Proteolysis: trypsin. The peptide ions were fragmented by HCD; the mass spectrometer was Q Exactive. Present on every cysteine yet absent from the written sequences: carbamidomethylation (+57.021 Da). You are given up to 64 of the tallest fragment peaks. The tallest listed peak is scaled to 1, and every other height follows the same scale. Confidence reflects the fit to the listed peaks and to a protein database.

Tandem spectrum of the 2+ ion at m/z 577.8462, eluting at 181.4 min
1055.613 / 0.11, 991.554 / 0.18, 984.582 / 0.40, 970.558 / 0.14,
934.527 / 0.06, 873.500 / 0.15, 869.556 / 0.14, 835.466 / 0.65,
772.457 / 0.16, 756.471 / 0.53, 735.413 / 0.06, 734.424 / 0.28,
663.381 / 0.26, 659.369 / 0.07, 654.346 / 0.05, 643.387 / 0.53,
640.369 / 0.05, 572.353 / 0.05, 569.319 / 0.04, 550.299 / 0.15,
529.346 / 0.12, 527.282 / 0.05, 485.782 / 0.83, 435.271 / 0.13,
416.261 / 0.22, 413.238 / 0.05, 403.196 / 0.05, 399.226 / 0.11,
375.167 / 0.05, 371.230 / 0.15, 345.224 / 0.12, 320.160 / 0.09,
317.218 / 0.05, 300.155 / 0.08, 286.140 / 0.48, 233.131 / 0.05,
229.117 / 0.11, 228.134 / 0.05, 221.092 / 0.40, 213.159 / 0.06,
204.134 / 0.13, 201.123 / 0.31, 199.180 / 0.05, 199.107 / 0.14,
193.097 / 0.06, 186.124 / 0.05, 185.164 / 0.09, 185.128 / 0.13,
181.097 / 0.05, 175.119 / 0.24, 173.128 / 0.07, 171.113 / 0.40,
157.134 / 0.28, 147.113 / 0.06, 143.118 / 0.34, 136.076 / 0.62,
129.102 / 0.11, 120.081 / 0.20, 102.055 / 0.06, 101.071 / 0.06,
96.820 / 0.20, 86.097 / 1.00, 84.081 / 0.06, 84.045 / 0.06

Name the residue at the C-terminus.
R, arginine.

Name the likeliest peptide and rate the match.
VADILNIAGIR 99%

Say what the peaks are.
Imm-L/I at 86.097; a2 at 143.118; b2 at 171.113; y1 at 175.119; b3 at 286.140; ADI internal at 300.155; y3 at 345.224; a4 at 371.230; b4 at 399.226; ADIL internal at 413.238; y4 at 416.261; y5 at 529.346; y6 at 643.387; y7 at 756.471; y8 at 869.556; y9 at 984.582; y10 at 1055.613

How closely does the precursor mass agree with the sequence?
Calculation gives m/z 577.8482, hence an error of -3.5 ppm.

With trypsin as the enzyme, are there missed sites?
Count: 0.

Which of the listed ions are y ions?
y1, y3, y4, y5, y6, y7, y8, y9 and y10.